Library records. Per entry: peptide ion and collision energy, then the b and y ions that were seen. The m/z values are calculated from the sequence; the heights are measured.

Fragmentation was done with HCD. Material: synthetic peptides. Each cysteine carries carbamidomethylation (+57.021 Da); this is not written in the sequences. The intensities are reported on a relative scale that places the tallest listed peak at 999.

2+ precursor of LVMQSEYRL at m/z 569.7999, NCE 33
• 132.102	10 <y1>
• 213.160	372 <b2>
• 288.203	33 <y2>
• 344.200	16 <b3>
• 398.203	13 <y6²⁺>
• 451.266	179 <y3>
• 463.724	27 <y7²⁺>
• 472.259	6 <b4>
• 559.291	5 <b5>
• 580.309	80 <y4>
• 667.341	571 <y5>
• 795.400	444 <y6>
• 926.440	999 <y7>
• 1025.508	114 <y8>

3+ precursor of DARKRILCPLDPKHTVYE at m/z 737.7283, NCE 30
• 148.060	13 <y1>
• 311.124	80 <y2>
• 314.188	5 <b5²⁺>
• 343.172	10 <b3>
• 427.272	7 <b7²⁺>
• 507.287	15 <b8²⁺>
• 511.240	6 <y4>
• 612.356	156 <b10²⁺>
• 648.299	39 <y5>
• 669.869	999 <b11²⁺>
• 718.396	15 <b12²⁺>
• 782.443	76 <b13²⁺>
• 873.446	98 <y7>
• 901.496	11 <b15²⁺>
• 1198.610	7 <y10>
• 1338.731	9 <b11>

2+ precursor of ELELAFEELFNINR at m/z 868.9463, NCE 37
• 175.119	423 <y1>
• 243.134	999 <b2>
• 289.162	238 <y2>
• 372.177	517 <b3>
• 402.246	136 <y3>
• 485.261	29 <b4>
• 516.289	304 <y4>
• 591.301	19 <y9²⁺>
• 663.357	400 <y5>
• 776.441	435 <y6>
• 905.484	407 <y7>
• 1034.526	490 <y8>
• 1181.595	797 <y9>
• 1252.632	586 <y10>
• 1365.716	190 <y11>
• 1494.759	87 <y12>

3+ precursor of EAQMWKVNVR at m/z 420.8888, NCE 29
• 175.119	123 <y1>
• 201.087	14 <b2>
• 274.187	114 <y2>
• 308.200	373 <y5²⁺>
• 329.146	13 <b3>
• 388.230	541 <y3>
• 401.240	432 <y6²⁺>
• 466.760	231 <y7²⁺>
• 487.299	999 <y4>
• 530.790	47 <y8²⁺>
• 566.308	42 <y9²⁺>
• 615.394	679 <y5>
• 801.473	261 <y6>
• 932.513	29 <y7>

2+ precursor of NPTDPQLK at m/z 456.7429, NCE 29
• 147.113	169 <y1>
• 212.103	96 <b2>
• 243.158	116 <y4²⁺>
• 260.197	198 <y2>
• 300.671	6 <y5²⁺>
• 313.151	9 <b3>
• 388.255	60 <y3>
• 399.721	494 <y7²⁺>
• 428.178	26 <b4>
• 485.308	999 <y4>
• 600.335	169 <y5>
• 701.383	253 <y6>
• 766.373	7 <b7>
• 798.436	65 <y7>

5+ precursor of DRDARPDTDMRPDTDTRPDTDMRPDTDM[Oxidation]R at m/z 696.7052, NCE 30
• 175.119	95 <y1>
• 272.135	35 <b2>
• 322.154	690 <y2>
• 387.162	173 <b3>
• 413.694	121 <b7²⁺>
• 464.218	48 <b8²⁺>
• 514.564	43 <b13³⁺>
• 519.229	999 <y8²⁺>
• 521.731	163 <b9²⁺>
• 538.229	82 <y4>
• 574.923	865 <y14³⁺>
• 627.266	91 <y10²⁺>
• 646.948	117 <y16³⁺>
• 665.302	227 <b11²⁺>
• 672.305	119 <b17³⁺>
• 733.306	74 <y12²⁺>
• 742.998	119 <b19³⁺>
• 750.309	88 <y6>
• 771.342	136 <b13²⁺>
• 776.680	68 <b20³⁺>
• 813.355	104 <y20³⁺>
• 815.023	651 <b21³⁺>
• 821.866	118 <b14²⁺>
• 826.380	90 <b7>
• 861.880	78 <y14²⁺>
• 879.379	462 <b15²⁺>
• 1042.455	85 <b9>

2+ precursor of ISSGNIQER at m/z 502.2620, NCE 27
• 175.119	41 <y1>
• 201.123	332 <b2>
• 273.156	3 <y4²⁺>
• 288.155	5 <b3>
• 304.162	59 <y2>
• 330.177	13 <y5²⁺>
• 345.177	6 <b4>
• 358.688	8 <y6²⁺>
• 402.204	83 <y7²⁺>
• 432.220	210 <y3>
• 445.720	68 <y8²⁺>
• 459.220	25 <b5>
• 545.304	127 <y4>
• 572.304	14 <b6>
• 659.347	81 <y5>
• 700.362	6 <b7>
• 716.369	217 <y6>
• 803.401	999 <y7>
• 829.405	2 <b8>
• 890.433	851 <y8>

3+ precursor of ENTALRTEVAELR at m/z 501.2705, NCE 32
• 175.119	190 <y1>
• 244.093	68 <b2>
• 244.645	24 <y4²⁺>
• 288.203	574 <y2>
• 294.179	23 <y5²⁺>
• 345.140	17 <b3>
• 417.246	178 <y3>
• 487.275	489 <y8²⁺>
• 488.283	637 <y4>
• 543.817	999 <y9²⁺>
• 579.336	838 <y10²⁺>
• 587.351	364 <y5>
• 629.859	962 <y11²⁺>
• 685.363	15 <b6>
• 686.881	193 <y12²⁺>
• 716.394	57 <y6>
• 786.410	9 <b7>
• 817.441	115 <y7>
• 915.453	20 <b8>
• 1085.559	15 <b10>

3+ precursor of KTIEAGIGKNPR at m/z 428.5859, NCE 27
• 175.119	44 <y1>
• 193.611	3 <y3²⁺>
• 230.150	22 <b2>
• 257.658	37 <y4²⁺>
• 272.172	107 <y2>
• 286.169	160 <y5²⁺>
• 342.711	36 <y6²⁺>
• 371.222	47 <y7²⁺>
• 386.215	230 <y3>
• 406.741	214 <y8²⁺>
• 471.262	281 <y9²⁺>
• 472.277	43 <b4>
• 506.793	9 <b10²⁺>
• 514.310	94 <y4>
• 527.804	505 <y10²⁺>
• 543.314	21 <b5>
• 555.319	15 <b11²⁺>
• 571.331	584 <y5>
• 578.328	999 <y11²⁺>
• 600.335	203 <b6>
• 684.415	56 <y6>
• 713.419	37 <b7>
• 741.437	133 <y7>
• 770.441	20 <b8>
• 812.474	128 <y8>
• 898.536	6 <b9>
• 941.516	161 <y9>

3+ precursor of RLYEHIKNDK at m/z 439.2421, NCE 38
• 147.113	219 <y1>
• 262.140	111 <y2>
• 270.192	131 <b2>
• 350.182	270 <b5²⁺>
• 376.183	275 <y3>
• 377.714	31 <y6²⁺>
• 433.256	229 <b3>
• 470.772	33 <b7²⁺>
• 504.278	164 <y4>
• 562.298	999 <b4>
• 617.362	107 <y5>
• 699.357	503 <b5>
• 812.441	102 <b6>